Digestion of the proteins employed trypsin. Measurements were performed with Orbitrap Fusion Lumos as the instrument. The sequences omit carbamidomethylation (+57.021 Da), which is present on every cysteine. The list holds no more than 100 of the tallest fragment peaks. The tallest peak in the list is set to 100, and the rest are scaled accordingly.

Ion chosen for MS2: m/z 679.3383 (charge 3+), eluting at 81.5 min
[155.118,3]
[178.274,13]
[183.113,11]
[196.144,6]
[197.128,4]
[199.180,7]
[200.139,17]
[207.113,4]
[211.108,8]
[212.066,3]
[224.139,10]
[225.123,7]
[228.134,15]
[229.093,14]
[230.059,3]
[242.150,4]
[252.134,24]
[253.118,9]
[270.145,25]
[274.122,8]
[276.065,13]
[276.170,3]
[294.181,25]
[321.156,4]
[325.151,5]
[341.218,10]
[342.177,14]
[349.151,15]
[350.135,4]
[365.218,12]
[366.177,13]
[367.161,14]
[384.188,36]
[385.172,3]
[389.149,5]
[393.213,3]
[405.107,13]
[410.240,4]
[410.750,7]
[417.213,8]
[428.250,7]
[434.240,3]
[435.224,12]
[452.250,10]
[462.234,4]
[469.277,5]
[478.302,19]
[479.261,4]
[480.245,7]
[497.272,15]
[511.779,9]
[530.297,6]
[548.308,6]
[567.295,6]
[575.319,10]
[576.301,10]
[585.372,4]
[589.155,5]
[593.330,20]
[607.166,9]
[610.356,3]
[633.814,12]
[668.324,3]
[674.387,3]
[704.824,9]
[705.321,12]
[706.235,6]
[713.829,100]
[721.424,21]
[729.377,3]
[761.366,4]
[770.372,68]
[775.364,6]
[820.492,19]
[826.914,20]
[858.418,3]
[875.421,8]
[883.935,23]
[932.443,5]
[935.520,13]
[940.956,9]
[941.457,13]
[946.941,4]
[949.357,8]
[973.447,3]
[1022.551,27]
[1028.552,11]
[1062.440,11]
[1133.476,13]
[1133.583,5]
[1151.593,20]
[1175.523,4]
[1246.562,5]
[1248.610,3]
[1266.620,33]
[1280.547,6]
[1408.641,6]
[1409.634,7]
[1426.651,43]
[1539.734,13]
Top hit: (+42.01)-LNNLICDESDVKDLAFK (confidence 0.30)
Precursor neutral mass: 2034.993 Da
Peak assignments: y3^2 = 183.113 | int(NL-CO) = 200.139 | int(NL) = 228.134 | int(NN) = 229.093 | a2 = 242.150 | b2-H2O = 252.134 | b2-NH3 = 253.118 | b2 = 270.145 | int(IC) = 274.122 | int(CD) = 276.065 | y2-H2O = 276.170 | y2 = 294.181 | int(NLI) = 341.218 | int(NNL) = 342.177 | y3 = 365.218 | b3-H2O = 366.177 | b3-NH3 = 367.161 | b3 = 384.188 | int(ICD) = 389.149 | int(CDE) = 405.107 | y7^2 = 410.750 | int(KDLA) = 428.250 | a4 = 469.277 | y4 = 478.302 | b4-H2O = 479.261 | b4-NH3 = 480.245 | b4 = 497.272 | y9^2 = 511.779 | y10-H2O^2 = 567.295 | y5-H2O = 575.319 | y10^2 = 576.301 | y5 = 593.330 | b5 = 610.356 | y11^2 = 633.814 | y12-H2O^2 = 704.824 | y12-NH3^2 = 705.321 | y12^2 = 713.829 | y6 = 721.424 | y13-H2O^2 = 761.366 | y7 = 820.492 | y14^2 = 826.914 | y15-NH3^2 = 875.421 | y15^2 = 883.935 | y16-NH3^2 = 932.443 | y8 = 935.520 | y16^2 = 940.956 | y16^2 isotope = 941.457 | y9 = 1022.551 | y10-H2O = 1133.583 | y10 = 1151.593 | y11-H2O = 1248.610 | y11 = 1266.620 | y12-H2O = 1408.641 | y12-NH3 = 1409.634 | y12 = 1426.651 | y13 = 1539.734